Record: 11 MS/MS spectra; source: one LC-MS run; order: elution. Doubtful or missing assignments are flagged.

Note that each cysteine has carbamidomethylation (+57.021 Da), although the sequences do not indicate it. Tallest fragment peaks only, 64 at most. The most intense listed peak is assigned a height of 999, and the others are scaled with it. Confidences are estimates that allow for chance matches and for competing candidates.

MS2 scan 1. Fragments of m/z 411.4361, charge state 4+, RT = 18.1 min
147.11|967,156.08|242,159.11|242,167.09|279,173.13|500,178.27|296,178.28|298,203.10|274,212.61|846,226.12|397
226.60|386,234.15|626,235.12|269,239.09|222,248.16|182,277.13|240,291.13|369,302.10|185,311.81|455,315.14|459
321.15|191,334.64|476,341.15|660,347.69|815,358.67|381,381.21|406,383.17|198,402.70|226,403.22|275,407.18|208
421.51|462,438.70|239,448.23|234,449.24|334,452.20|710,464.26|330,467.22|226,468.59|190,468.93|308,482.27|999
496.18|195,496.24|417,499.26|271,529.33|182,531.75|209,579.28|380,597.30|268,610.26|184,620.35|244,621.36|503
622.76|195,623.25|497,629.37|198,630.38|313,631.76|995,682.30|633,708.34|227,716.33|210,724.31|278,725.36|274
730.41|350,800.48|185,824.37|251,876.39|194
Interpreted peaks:
  147.11 y1
  226.60 b3²⁺
  234.15 y2
  291.13 b4²⁺
  302.10 int. GED
  315.14 b2
  321.15 b8³⁺
  334.64 b5²⁺
  381.21 y3
  383.17 b10³⁺
  407.18 precursor-NH3⁴⁺
  421.51 b11³⁺
  438.70 y8²⁺
  452.20 b3
  496.24 y4
  531.75 y10²⁺
  622.76 b11-H2O²⁺
  623.25 b11-NH3²⁺
  631.76 b11²⁺
  682.30 y6
  824.37 b7
  876.39 y8
Peptide: [Carbamyl]-DRHESVGHGEDFSK
Estimated probability: 80%
Could also be: another sequence or form - 20%

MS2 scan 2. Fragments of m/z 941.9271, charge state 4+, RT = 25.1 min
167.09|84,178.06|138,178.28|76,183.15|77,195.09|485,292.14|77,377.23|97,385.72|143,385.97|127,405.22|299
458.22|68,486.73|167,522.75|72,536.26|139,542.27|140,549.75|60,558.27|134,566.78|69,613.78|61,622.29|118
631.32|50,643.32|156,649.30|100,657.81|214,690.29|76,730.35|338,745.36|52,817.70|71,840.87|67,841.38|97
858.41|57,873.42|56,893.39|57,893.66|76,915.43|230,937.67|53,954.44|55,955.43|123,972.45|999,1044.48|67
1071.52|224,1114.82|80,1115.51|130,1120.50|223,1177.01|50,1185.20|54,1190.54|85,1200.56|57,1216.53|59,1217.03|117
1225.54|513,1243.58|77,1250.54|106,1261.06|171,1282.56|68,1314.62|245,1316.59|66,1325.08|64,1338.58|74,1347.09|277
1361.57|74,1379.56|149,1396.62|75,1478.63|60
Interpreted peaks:
  167.09 a2
  195.09 b2
  292.14 b3
  377.23 a4
  405.22 b4
  458.22 y9²⁺
  486.73 y10²⁺
  522.75 b10²⁺
  536.26 y11²⁺
  542.27 y5
  549.75 b11-NH3²⁺
  558.27 b11²⁺
  613.78 b12-NH3²⁺
  622.29 b12²⁺
  631.32 b6
  643.32 y6
  649.30 b13-NH3²⁺
  657.81 b13²⁺
  730.35 y7
  745.36 b7
  841.38 y8-NH3
  858.41 y8
  873.42 b8
  915.43 y9
  954.44 y10-H2O
  955.43 y10-NH3
  972.45 y10
  1044.48 b10
  1071.52 y11
  1120.50 y33³⁺
  1177.01 y23²⁺
  1190.54 y35³⁺
  1200.56 y12
  1216.53 y24-H2O²⁺
  1217.03 y24-NH3²⁺
  1225.54 y24²⁺
  1243.58 b12
  1261.06 y25²⁺
  1282.56 b25²⁺
  1314.62 b13
  1325.08 y26²⁺
  1338.58 b26-NH3²⁺
  1347.09 b26²⁺
  1396.62 b27²⁺
Peptide: GHPLPENQGNAQAPCWGRSSSSTGSEVGGQSTGSNHK picked at isotope +1
Estimated probability: 99%

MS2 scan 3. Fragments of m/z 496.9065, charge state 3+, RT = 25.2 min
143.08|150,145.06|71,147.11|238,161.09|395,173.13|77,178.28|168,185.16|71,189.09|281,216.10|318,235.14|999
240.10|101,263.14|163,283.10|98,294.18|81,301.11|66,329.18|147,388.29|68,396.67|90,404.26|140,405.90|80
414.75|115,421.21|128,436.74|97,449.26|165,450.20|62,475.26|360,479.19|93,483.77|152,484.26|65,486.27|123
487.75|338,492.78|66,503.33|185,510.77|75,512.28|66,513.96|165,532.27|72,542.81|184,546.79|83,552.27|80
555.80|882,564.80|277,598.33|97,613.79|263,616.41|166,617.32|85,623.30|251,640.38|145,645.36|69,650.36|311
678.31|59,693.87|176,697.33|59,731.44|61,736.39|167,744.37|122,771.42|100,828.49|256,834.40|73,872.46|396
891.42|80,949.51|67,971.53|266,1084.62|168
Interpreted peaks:
  147.11 y1
  235.14 a2
  263.14 b2
  404.26 y3
  414.75 y7²⁺
  449.26 y8-H3PO4²⁺
  492.78 y9-H3PO4²⁺
  503.33 y4
  564.80 y11-H3PO4²⁺
  613.79 y11²⁺
  616.41 y5
  731.44 y6
  828.49 y7
Peptide: YVSGSS[Phospho]PDLVTRK
Estimated probability: 95%

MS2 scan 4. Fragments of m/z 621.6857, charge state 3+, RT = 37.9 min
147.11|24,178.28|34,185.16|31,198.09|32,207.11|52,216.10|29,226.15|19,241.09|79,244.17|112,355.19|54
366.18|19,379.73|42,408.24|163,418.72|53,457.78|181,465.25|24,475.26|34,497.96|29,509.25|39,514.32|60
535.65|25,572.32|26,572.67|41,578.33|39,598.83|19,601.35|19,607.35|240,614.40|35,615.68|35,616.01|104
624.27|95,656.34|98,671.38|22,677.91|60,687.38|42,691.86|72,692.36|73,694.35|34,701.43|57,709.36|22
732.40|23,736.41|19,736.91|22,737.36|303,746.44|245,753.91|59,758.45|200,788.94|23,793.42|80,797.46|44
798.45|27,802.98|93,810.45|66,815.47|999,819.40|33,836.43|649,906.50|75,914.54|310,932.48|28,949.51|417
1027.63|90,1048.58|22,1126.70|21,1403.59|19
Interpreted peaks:
  147.11 y1
  226.15 y2-H2O
  241.09 b2-H2O
  244.17 y2
  366.18 int. IHD
  379.73 y7²⁺
  408.24 y8²⁺
  418.72 b7²⁺
  457.78 y9²⁺
  465.25 int. HDIV
  475.26 b8²⁺
  497.96 y14³⁺
  509.25 b4
  514.32 y10²⁺
  535.65 y15³⁺
  614.40 y5
  615.68 precursor-H2O³⁺
  616.01 precursor-NH3³⁺
  624.27 b5
  677.91 y13²⁺
  701.43 y6
  709.36 a6
  737.36 b6
  746.44 y14²⁺
  753.91 b14²⁺
  758.45 y7
  797.46 y8-H2O
  798.45 y8-NH3
  802.98 y15²⁺
  810.45 b15²⁺
  815.47 y8
  819.40 b7-NH3
  836.43 b7
  914.54 y9
  932.48 b8-NH3
  949.51 b8
  1027.63 y10
  1048.58 b9
  1126.70 y11
Peptide: [Carbamyl]-SQIHDIVLVGGSTRIPK
Estimated probability: 80%
Could also be: another sequence or form - 20%

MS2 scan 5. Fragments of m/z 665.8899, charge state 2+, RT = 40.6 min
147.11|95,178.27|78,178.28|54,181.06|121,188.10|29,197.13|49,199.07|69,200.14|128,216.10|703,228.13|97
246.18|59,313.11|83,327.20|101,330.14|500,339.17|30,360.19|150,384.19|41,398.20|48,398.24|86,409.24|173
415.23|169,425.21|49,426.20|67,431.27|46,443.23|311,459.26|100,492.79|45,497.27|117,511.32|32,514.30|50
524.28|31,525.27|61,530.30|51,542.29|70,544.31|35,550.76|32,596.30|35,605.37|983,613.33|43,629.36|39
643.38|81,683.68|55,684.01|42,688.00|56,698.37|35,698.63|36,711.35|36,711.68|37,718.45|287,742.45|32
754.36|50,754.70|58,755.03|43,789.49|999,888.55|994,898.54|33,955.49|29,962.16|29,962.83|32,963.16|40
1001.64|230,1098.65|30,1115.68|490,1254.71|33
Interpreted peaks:
  147.11 y1
  188.10 a2
  197.13 int. PV
  199.07 b2-NH3
  200.14 int. NL-CO
  216.10 b2
  228.13 int. NL
  246.18 y2
  313.11 b3-NH3
  327.20 int. NLV
  330.14 b3
  360.19 int. PVY
  398.24 int. NLVA
  409.24 y3
  415.23 a4
  425.21 b4-H2O
  426.20 b4-NH3
  443.23 b4
  459.26 int. PVYV
  514.30 a5
  524.28 b5-H2O
  525.27 b5-NH3
  542.29 b5
  596.30 b6-NH3
  605.37 y5
  613.33 b6
  718.45 y6
  789.49 y7
  888.55 y8
  1001.64 y9
  1098.65 y10-NH3
  1115.68 y10
Peptide: SQNLVAIPVYVK
Estimated probability: 99%

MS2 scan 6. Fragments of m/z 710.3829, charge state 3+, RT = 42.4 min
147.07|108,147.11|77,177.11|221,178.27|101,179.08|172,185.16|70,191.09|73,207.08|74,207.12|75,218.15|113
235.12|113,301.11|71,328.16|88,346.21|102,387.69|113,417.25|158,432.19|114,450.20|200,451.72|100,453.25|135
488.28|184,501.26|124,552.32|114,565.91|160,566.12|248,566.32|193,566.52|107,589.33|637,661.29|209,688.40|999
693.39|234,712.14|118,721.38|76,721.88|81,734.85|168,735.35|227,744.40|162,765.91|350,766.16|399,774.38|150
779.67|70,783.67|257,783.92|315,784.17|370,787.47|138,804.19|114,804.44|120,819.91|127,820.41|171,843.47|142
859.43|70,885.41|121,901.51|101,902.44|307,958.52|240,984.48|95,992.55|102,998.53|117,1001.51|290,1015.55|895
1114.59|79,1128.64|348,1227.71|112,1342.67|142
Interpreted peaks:
  147.11 y1
  218.15 y2
  328.16 int. GGNV
  346.21 y3
  387.69 b6²⁺
  417.25 y4
  432.19 b3-H2O
  450.20 b3
  451.72 b7²⁺
  453.25 int. PNLQ
  488.28 y5
  501.26 b8²⁺
  552.32 int. PNLQV
  589.33 y6
  661.29 b5
  688.40 y7
  721.38 b13²⁺
  721.88 b13²⁺+i
  774.38 b6
  787.47 y8
  885.41 b7-NH3
  901.51 y9
  902.44 b7
  984.48 b8-NH3
  998.53 y11-NH3
  1001.51 b8
  1015.55 y11
  1114.59 b9
  1128.64 y12
  1227.71 y13
  1342.67 b12
Peptide: [Carbamyl]-DKYPNLQVIGGNVVTAAQAK
Estimated probability: 70%
Could also be: another sequence or form - 30%

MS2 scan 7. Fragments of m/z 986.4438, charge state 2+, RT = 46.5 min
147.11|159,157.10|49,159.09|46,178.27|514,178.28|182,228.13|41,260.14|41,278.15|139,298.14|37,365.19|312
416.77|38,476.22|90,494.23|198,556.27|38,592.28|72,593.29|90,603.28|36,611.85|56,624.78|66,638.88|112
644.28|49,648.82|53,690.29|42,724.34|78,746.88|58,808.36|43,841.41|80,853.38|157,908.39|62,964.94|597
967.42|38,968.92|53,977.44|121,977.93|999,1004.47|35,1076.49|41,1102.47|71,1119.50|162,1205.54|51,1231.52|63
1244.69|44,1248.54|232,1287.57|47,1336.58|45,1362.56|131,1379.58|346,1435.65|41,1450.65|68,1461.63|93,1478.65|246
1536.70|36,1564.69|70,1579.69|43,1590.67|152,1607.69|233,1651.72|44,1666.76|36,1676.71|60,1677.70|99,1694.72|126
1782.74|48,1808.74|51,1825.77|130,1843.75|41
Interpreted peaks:
  147.11 y1
  157.10 b1
  228.13 b2
  260.14 y2-H2O
  278.15 y2
  365.19 y3
  476.22 y4-H2O
  494.23 y4
  556.27 b5
  593.29 y5
  624.78 b10²⁺
  644.28 y10²⁺
  690.29 b11²⁺
  724.34 y6
  808.36 y13²⁺
  841.41 b7
  853.38 y7
  908.39 y15²⁺
  977.44 precursor-H2O²⁺
  977.93 precursor-NH3²⁺
  1004.47 b8
  1102.47 b9-NH3
  1119.50 b9
  1231.52 b10-NH3
  1248.54 b10
  1287.57 y10
  1362.56 b11-NH3
  1379.58 b11
  1450.65 a12
  1461.63 b12-NH3
  1478.65 b12
  1590.67 b13-NH3
  1607.69 b13
  1676.71 b14-H2O
  1677.70 b14-NH3
  1694.72 b14
  1808.74 b15-NH3
  1825.77 b15
Peptide: [Carbamyl]-LAEQAERYDEMVESMK
Estimated probability: 75%
Could also be: another sequence or form - 25%

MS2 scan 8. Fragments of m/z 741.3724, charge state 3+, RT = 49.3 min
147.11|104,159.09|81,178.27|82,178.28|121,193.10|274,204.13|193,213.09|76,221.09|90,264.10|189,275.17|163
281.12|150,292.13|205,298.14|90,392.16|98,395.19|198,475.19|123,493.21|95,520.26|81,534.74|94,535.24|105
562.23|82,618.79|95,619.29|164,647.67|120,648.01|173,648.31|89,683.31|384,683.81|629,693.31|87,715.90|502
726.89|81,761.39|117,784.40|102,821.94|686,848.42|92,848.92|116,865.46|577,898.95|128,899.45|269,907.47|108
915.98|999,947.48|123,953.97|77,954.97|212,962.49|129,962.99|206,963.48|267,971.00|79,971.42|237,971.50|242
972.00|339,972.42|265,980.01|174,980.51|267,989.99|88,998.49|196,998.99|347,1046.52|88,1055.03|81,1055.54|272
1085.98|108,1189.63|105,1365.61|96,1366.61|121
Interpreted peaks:
  147.11 y1
  159.09 immonium W
  204.13 y2
  264.10 b2
  275.17 y3
  392.16 b3
  475.19 b4-H2O
  493.21 b4
  520.26 y5
  562.23 b5-H2O
  648.31 y6
  715.90 y12²⁺
  761.39 y7
  821.94 y14²⁺
  865.46 y15²⁺
  907.47 y16-NH3²⁺
  915.98 y16²⁺
  947.48 y8
  971.00 y17-H2O²⁺
  971.50 y17-NH3²⁺
  972.00 y17-NH3²⁺+i
  980.01 y17²⁺
  980.51 y17²⁺+i
Peptide: [Carbamyl]-GYQTSPDLRLTWLQNMAGK
Estimated probability: 80%
Could also be: another sequence or form - 20%

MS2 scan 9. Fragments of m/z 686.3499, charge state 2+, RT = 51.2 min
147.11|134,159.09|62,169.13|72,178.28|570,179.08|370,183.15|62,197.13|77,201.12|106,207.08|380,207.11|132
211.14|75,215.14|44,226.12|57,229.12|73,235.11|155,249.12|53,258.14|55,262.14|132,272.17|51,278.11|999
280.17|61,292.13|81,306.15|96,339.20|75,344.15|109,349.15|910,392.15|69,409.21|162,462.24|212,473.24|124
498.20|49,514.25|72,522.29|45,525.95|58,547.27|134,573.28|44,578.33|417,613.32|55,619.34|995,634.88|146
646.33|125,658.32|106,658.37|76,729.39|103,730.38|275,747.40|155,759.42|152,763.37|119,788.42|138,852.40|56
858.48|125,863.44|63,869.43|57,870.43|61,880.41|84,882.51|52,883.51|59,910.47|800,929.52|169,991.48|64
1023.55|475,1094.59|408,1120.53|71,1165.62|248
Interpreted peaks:
  147.11 y1
  179.08 a1
  183.15 int. PL-CO
  207.08 b1
  211.14 int. PL
  226.12 int. QP
  262.14 y2
  278.11 b2
  292.13 int. YQ
  339.20 int. QPL
  349.15 b3
  409.21 y3
  462.24 b4
  473.24 int. PLFD
  522.29 y4
  619.34 y5
  729.39 y6-H2O
  730.38 y6-NH3
  747.40 y6
  910.47 y7
  1023.55 y8
  1094.59 y9
  1165.62 y10
Peptide: [Carbamyl]-YAALYQPLFDK
Estimated probability: 90%

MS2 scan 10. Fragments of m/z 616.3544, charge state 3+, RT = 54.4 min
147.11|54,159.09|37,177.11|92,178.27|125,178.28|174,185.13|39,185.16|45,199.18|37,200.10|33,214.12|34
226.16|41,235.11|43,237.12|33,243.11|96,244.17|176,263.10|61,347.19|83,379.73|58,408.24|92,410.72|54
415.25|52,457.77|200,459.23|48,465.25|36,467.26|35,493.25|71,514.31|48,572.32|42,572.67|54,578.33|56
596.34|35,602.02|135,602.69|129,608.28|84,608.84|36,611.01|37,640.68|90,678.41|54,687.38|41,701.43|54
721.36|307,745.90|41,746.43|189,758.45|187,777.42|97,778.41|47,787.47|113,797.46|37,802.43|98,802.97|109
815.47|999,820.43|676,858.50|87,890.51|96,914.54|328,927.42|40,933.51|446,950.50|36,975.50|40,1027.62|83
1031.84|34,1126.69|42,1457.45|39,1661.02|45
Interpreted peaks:
  147.11 y1
  214.12 int. VGG
  226.16 y2-H2O
  243.11 b2
  244.17 y2
  379.73 y7²⁺
  408.24 y8²⁺
  410.72 b7²⁺
  457.77 y9²⁺
  467.26 b8²⁺
  493.25 b4
  514.31 y10²⁺
  608.28 b5
  701.43 y6
  721.36 b6
  745.90 b14²⁺
  746.43 y14²⁺
  758.45 y7
  797.46 y8-H2O
  815.47 y8
  820.43 b7
  858.50 y16-NH3²⁺
  914.54 y9
  933.51 b8
  1027.62 y10
  1126.69 y11
Peptide: [Carbamyl]-AQIHDLVLVGGSTRIPK
Estimated probability: 80%
Could also be: another sequence or form - 20%

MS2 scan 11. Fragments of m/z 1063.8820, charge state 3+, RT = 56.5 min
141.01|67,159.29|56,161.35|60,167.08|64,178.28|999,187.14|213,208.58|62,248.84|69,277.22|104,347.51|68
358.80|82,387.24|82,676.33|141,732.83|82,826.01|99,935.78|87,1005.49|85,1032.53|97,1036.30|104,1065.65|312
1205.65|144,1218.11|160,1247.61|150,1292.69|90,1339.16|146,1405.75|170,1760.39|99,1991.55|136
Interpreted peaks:
  187.14 a2
  676.33 y6
  1005.49 y9
  1032.53 y19²⁺
  1218.11 y22²⁺
  1247.61 y11
  1339.16 y24²⁺
Peptide: TLQGLEIELQ[Deamidated]SQLSMKAALEDTLAETEAR
Estimated probability: 35%
Could also be: TLQGLEIELQSQLSMKAALEDTLAETEAR picked at isotope +1 - 20%; TLQGLEIELQSQ[Deamidated]LSMKAALEDTLAETEAR - 5%; another sequence or form - 40%
Either deamidation, or the instrument picked a heavier isotope.

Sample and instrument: Organisms in this study: Homo sapiens and Mus musculus. Recorded for this sample: genotype: JMJD5 wild type. Digestion enzyme: trypsin. MS instrument: Orbitrap Fusion Lumos | fragmentation: HCD.